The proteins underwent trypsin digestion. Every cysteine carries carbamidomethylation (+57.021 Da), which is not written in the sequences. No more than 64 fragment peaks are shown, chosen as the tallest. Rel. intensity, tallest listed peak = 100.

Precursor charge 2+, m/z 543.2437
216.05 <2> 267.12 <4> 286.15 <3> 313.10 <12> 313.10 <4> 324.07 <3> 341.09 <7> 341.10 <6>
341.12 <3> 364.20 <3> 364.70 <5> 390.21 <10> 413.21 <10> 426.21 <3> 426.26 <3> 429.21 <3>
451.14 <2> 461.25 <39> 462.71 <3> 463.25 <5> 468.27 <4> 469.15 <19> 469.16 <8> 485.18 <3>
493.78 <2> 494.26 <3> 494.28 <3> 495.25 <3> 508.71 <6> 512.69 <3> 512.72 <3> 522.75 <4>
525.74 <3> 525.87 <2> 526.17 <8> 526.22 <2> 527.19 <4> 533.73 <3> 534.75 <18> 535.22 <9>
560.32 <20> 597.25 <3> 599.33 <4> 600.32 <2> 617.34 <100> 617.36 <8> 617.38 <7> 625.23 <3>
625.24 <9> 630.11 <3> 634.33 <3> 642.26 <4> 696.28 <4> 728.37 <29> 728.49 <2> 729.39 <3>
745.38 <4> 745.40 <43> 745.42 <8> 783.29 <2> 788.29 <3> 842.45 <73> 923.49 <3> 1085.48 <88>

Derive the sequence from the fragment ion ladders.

With m/z 543.2437 and charge 2+, the precursor has a neutral mass of 1084.473 Da.

Beginning at water plus a proton (19.018), read the y ions from the C-terminus:
y? 390.21: +371.19 = a gap of unknown composition
y? 461.25: +71.04 = A
y? 560.32: +99.07 = V
y? 617.34: +57.02 = G
y? 745.40: +128.06 = Q
y? 842.45: +97.05 = P
Last y -> MH+ (whole peptide): 243.03 = Y(+79.97)

We read the b series from the N-terminus, starting from a proton (1.007):
b? 341.09: +340.08 = a gap of unknown composition
b? 469.15: +128.06 = Q
b? 526.17: +57.02 = G
b? 625.24: +99.07 = V
b? 696.28: +71.04 = A
b? 783.29: +87.01 = S
How far from the last b ion to MH+ minus water? 284.18 = possibly K + R, or Q + R

So far the sequence reads Y(ph)PQGVAS[284.18 Da], with masses in place of the unread parts.

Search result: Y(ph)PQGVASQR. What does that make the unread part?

284.18: QR, 284.160 by calculation
Whole peptide: calculated 1084.470 Da, measured 1084.473.

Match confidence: near certain
Labelled peaks: 216.05 is a1; 286.15 is y2-NH3; 313.10 is a2; 341.09 is b2; 364.20 is y7-H2O++; 390.21 is y3; 413.21 is y8-NH3++; 451.14 is b3-H2O; 461.25 is y4; 469.15 is b3; 494.26 is precursor-H3PO4++; 526.17 is b4; 560.32 is y5; 597.25 is a5; 599.33 is y6-H2O; 600.32 is y6-NH3; 617.34 is y6; 625.24 is b5; 696.28 is b6; 728.37 is y7-NH3; 745.40 is y7; 783.29 is b7; 842.45 is y8; 1085.48 is precursor